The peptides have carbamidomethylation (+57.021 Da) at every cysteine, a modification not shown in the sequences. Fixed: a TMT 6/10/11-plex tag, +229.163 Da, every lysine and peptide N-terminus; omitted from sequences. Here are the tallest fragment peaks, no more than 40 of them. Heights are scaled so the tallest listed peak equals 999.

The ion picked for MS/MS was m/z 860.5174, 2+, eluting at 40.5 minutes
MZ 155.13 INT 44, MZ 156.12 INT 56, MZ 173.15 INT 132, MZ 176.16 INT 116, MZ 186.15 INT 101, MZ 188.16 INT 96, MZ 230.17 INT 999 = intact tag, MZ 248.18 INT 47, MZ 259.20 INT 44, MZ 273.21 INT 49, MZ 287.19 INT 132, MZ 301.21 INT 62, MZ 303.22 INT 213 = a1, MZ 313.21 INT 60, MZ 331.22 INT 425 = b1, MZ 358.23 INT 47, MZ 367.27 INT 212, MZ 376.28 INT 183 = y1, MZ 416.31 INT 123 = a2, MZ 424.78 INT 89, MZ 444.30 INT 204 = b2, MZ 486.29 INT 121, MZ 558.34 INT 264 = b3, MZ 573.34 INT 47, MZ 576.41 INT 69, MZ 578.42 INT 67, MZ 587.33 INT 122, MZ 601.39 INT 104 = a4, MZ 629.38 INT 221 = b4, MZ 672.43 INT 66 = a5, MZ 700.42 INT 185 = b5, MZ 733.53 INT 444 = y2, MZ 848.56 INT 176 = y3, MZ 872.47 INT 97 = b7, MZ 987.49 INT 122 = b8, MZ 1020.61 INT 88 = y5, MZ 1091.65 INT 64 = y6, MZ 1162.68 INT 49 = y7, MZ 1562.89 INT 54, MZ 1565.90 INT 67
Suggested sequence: TINAAGDDKK
Assignment confidence: near certain
PTMs: only the fixed ones; Calculated mass: 1719.0135 Da; Share of listed intensity explained: 69%; Backbone bonds with an ion: 8 of 9; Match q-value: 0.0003; Order not fixed by the main ion series: G6-D7

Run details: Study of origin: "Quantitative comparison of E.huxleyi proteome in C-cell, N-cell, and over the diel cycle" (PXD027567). The material is from Emiliania huxleyi. enzyme=trypsin. The fragmentation method was HCD, and the measurements were made on Q Exactive HF.